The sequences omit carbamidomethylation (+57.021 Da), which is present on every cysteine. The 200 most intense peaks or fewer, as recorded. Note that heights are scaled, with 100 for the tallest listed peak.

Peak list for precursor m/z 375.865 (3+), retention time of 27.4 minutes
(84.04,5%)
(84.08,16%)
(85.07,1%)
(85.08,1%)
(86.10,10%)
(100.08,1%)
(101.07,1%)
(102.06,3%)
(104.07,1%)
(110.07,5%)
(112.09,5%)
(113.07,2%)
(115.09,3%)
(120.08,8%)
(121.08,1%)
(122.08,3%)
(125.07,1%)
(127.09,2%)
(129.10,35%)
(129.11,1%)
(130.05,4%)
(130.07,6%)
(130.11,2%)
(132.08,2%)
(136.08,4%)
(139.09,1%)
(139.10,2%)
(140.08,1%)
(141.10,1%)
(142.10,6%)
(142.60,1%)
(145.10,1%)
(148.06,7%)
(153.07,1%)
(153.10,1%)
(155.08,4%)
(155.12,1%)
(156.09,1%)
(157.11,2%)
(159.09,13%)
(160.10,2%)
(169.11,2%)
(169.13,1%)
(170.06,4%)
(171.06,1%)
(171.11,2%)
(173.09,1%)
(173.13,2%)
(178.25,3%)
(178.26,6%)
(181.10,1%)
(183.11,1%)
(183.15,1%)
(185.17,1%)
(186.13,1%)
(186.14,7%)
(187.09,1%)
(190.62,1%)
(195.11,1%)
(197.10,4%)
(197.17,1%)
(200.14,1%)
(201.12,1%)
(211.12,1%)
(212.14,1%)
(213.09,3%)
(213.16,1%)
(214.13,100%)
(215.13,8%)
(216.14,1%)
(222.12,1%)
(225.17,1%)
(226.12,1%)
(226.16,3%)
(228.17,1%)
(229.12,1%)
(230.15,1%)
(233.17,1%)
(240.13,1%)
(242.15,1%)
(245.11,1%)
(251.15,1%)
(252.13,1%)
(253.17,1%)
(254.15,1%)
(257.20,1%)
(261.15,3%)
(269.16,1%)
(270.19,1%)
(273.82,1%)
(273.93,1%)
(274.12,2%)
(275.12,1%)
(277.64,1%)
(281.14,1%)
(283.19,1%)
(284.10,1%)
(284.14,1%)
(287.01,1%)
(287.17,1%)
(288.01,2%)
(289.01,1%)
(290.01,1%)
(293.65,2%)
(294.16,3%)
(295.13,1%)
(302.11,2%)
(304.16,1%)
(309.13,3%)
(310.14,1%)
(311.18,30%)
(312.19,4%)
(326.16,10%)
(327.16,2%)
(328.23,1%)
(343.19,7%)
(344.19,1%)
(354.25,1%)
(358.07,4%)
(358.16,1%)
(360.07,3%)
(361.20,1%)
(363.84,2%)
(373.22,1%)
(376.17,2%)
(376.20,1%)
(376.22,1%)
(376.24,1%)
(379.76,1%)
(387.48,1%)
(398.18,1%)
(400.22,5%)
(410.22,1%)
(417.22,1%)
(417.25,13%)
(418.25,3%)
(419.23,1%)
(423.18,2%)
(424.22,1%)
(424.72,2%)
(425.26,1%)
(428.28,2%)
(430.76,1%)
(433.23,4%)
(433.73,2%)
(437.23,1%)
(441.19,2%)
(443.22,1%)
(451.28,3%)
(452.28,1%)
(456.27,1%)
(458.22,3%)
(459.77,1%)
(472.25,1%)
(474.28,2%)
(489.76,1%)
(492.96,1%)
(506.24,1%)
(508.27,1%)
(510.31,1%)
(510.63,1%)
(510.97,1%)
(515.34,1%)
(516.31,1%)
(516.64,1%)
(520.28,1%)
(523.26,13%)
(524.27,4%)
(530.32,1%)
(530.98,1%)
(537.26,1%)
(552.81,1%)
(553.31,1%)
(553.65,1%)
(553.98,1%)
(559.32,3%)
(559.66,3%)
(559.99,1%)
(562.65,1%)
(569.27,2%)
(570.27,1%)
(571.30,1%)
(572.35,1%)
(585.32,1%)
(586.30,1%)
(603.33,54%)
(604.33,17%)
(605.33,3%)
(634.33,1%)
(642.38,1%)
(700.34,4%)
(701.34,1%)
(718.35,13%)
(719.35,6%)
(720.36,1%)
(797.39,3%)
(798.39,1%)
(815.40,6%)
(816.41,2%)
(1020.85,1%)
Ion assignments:
y1 +E	148.06
y2 +L	261.15
y3 +R	417.25
y4 +W	603.33
y5 +D	718.35
y6 +P	815.40
b2 +RG	214.13
b3 +P	311.18
b3^2	156.09
b5 +PD	523.26
b7^2 +WR	433.23
b8^2 +L	489.76
y1-18	130.05
y3-17	400.22
y4-18	585.32
y4-17	586.30
y4-17^2	293.65
y5-18	700.34
y6-18	797.39
b2-17	197.10
b3-17	294.16
b5-17	506.24
b7-18^2	424.22
a1	129.11
a2	186.14
a3	283.19
internal GP-28	127.09
internal GP	155.08
internal PP	195.11
internal PD	213.09
internal GPP	252.13
internal RL	270.19
internal DW-28	274.12
internal DW	302.11
internal PPD	310.14
internal WR	343.19
internal WRL	456.27
internal DWR	458.22
internal DWRL	571.30
imm. E-18	84.04
imm. L/I	86.10
imm. E	102.06
imm. R-17	112.09
imm. W	159.09
imm. W isotope	160.10
b2 isotope	215.13
b2 2nd isotope	216.14
b3 isotope	312.19
internal WR isotope	344.19
y3 isotope	418.25
b7^2 isotope	433.73
b5 isotope	524.27
y4 isotope	604.33
y4 2nd isotope	605.33
y5-18 isotope	701.34
y5 isotope	719.35
y5 2nd isotope	720.36
y6-18 isotope	798.39
y6 isotope	816.41
First choice: RGPPDWRLE (99%)
Chemical formula: C50H76N16O14
Calculated monoisotopic mass: 1124.5727 Da
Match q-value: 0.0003
Protein: Putative RNA-binding protein Luc7-like 1 (LUC7L, Q9NQ29)
Location: 344-352
Taxon: Homo sapiens
Measured neutral mass: 1124.573 Da
Order not shown by the fragments: R1-G2

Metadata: Sampled organism(s): Homo sapiens. The sample: material: cell lysate affinity pull-down; extract: anti-HA pull-down. Protease: Glu-C. The spectra come from Orbitrap Fusion Lumos, and fragmentation was by HCD.